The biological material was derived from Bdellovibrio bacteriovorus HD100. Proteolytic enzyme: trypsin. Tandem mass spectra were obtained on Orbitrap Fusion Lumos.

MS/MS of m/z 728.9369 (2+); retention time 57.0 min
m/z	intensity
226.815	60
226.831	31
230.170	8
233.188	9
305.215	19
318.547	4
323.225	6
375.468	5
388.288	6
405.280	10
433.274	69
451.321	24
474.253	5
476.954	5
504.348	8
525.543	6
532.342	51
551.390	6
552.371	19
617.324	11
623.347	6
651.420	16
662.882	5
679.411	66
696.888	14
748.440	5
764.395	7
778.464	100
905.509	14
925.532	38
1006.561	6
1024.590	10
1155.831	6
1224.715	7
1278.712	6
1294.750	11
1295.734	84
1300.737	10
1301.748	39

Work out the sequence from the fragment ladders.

Precursor neutral mass is 1455.859 Da (m/z 728.9369, charge state 2+).

We read the y series from the C-terminus, starting from water plus a proton (19.018):
y1 451.321: +432.303 = K(+304.21)
y2 552.371: +101.050 = T
y4 778.464: +226.093 = a gap (could be E + P, in either order)
y5 925.532: +147.068 = F
What is left from the last y ion to MH+: 531.33 = a gap (could be A + R, or L/I + N, or Q + V, after taking off the terminal +304.21, in either order)

From a start of one proton (1.007), the b ions read from the N-terminal end:
b1 433.274: +432.267 = Q with the terminal +304.21
b2 532.342: +99.068 = V
b3 679.411: +147.069 = F
b5 905.509: +226.098 = a gap (could be E + P, in either order)
b6 1006.561: +101.052 = T
Interval from the last b ion to the full peptide (MH+ less H2O): 432.29 = K(+304.21)

That gives [+304.2071]-QVF(226.098 Da)TK[+304.2071]; these steps do not settle the rest.

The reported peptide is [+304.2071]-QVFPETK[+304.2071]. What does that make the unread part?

226.098 = PE (calculated 226.095)
The whole peptide comes to 1455.858 Da, against 1455.859 measured.

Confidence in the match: very high
Matched peaks:
305.22,cleaved tag
405.28,a1
433.27,b1
451.32,y1
504.35,a2
532.34,b2
552.37,y2
651.42,a3
679.41,b3
778.46,y4
905.51,b5
925.53,y5
1006.56,b6